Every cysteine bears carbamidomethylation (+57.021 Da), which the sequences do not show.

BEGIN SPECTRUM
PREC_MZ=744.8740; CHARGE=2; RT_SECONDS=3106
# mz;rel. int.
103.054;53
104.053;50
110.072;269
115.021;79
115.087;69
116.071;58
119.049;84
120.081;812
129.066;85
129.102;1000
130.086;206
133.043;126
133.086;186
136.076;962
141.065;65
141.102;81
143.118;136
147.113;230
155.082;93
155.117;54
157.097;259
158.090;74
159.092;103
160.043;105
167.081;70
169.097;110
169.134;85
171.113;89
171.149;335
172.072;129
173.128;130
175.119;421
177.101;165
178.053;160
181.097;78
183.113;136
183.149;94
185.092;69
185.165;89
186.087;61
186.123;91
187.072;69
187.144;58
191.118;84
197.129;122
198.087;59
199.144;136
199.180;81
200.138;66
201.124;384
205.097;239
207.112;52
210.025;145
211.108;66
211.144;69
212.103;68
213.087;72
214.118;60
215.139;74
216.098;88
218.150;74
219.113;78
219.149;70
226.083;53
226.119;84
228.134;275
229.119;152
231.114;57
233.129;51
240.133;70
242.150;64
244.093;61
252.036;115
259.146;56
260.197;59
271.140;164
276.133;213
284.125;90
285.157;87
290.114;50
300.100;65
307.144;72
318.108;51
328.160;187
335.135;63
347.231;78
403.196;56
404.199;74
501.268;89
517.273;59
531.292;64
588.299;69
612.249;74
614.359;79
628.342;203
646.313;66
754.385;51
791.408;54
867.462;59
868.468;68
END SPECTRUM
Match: VVEGMDIVENLDR
Match confidence: fairly confident
PTMs: none; Formula: C62H105N17O23S; Calculated monoisotopic mass: 1487.7290 Da; Error: +3.0 ppm; Bond coverage: 4 of 12; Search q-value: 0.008; Precursor neutral mass: 1487.733 Da
Ions assigned:
- y1 +R, 175.12
- y4 +NLD, 517.27
- y5 +E, 646.31
- b2 +VV, 199.14
- y1-NH3, 158.09
- a2, 171.15
- immonium M, 104.05

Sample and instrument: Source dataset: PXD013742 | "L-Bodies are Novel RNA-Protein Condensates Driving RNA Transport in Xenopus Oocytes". The sample was taken from Xenopus laevis. The protease here was trypsin. The instrument was Q Exactive.